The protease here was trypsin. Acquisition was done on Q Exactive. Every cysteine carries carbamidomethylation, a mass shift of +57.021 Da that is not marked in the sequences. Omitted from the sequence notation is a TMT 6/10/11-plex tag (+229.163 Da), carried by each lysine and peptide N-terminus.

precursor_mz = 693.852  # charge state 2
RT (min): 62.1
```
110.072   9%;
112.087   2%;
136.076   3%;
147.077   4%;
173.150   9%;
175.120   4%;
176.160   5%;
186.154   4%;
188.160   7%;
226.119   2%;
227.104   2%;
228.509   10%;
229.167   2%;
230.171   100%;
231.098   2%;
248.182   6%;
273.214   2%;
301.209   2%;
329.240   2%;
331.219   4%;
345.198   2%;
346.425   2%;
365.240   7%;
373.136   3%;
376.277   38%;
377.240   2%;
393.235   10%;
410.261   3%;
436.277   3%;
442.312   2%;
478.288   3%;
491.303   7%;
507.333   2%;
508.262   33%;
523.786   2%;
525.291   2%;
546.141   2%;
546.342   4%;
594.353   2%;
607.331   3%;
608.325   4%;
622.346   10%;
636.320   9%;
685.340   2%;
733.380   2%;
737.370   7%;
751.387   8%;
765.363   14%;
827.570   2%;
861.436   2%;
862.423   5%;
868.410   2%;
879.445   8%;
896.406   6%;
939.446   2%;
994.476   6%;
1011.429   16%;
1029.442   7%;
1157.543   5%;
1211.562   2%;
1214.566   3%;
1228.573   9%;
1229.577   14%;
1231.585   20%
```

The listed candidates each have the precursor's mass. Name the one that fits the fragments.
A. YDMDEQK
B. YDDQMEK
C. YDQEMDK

Candidate C. Tally of matched b and y ions: 6 for A, 6 for B and 12 for C.

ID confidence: 99%
Assignments: 136.076 -> Y immonium | 230.171 -> intact tag | 365.240 -> a(1) | 373.136 -> internal-DQE | 376.277 -> y(1) | 393.235 -> b(1) | 491.303 -> y(2) | 508.262 -> b(2) | 608.325 -> a(3) | 622.346 -> y(3) | 636.320 -> b(3) | 685.340 -> precursor-NH3++ | 733.380 -> y(4)-H2O | 737.370 -> a(4) | 751.387 -> y(4) | 765.363 -> b(4) | 861.436 -> y(5)-H2O | 862.423 -> y(5)-NH3 | 868.410 -> a(5) | 879.445 -> y(5) | 896.406 -> b(5) | 994.476 -> y(6) | 1011.429 -> b(6)